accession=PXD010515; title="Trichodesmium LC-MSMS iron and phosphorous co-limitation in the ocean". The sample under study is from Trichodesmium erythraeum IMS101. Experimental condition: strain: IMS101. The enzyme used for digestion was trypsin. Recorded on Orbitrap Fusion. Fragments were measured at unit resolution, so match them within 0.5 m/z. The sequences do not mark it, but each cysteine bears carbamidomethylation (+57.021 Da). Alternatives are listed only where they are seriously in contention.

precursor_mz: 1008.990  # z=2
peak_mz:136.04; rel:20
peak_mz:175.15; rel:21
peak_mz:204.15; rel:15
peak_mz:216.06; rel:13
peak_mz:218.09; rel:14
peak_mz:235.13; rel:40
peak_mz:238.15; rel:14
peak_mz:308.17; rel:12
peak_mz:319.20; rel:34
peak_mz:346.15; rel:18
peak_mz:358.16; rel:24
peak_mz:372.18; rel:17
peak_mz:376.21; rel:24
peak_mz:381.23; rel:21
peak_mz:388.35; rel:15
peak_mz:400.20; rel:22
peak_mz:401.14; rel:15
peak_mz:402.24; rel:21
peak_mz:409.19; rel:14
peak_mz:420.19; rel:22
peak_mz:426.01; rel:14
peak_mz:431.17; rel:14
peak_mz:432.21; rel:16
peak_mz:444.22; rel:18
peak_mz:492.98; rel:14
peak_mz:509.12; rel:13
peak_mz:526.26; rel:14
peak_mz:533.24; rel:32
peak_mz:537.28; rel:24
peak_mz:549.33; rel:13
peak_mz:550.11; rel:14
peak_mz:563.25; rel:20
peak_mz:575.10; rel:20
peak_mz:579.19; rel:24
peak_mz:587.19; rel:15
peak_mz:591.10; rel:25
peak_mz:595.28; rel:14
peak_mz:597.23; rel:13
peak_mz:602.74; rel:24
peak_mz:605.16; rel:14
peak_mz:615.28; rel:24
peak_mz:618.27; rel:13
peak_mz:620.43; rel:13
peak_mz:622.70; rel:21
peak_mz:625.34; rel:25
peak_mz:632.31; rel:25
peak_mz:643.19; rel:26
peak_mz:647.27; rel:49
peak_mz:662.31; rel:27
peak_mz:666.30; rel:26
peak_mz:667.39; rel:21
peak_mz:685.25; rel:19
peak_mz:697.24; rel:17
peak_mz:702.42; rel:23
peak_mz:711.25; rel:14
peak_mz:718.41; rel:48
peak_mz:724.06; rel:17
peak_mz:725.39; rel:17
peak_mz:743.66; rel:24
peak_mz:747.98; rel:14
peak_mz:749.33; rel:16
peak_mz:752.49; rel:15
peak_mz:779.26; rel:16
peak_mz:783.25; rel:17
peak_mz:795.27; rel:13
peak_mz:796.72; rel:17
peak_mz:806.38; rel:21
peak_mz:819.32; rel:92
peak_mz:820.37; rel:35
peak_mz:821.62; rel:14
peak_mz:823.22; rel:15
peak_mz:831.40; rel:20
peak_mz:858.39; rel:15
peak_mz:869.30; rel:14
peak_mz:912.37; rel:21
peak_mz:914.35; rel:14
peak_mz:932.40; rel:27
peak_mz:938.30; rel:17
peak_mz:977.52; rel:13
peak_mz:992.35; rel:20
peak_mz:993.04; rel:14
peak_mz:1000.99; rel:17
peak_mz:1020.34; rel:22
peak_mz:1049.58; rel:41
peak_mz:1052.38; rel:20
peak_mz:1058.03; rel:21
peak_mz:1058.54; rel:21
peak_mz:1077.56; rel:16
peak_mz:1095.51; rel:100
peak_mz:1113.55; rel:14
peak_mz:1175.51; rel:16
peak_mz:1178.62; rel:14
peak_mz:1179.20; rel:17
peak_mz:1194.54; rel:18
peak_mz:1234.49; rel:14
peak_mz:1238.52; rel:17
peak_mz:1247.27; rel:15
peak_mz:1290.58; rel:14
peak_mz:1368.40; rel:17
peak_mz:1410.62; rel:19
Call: VYGCQSQVYITANLTDGK
Match probability: 99%
PTMs: only the fixed ones; Molecular formula: C87H137N23O30S; Intensity explained: 30%; Bond coverage: 10 of 17; From protein: Fe-S metabolism associated SufE (Tery_4443, Q10WE4); Organism: Trichodesmium erythraeum; Observed mass: 2015.965 Da
Explained peaks:
1095.51 y_10
819.32 y_8
647.27 y_6
718.41 y_7
235.13 a_2
820.37 y_8 isotope
319.20 y_3
533.24 y_5
932.40 y_9
591.10 b_5-NH3
420.19 y_4
806.38 b_7-NH3
136.04 immonium Y
1194.54 y_11
1077.56 y_10-H2O
204.15 y_2
823.22 b_7
795.27 a_7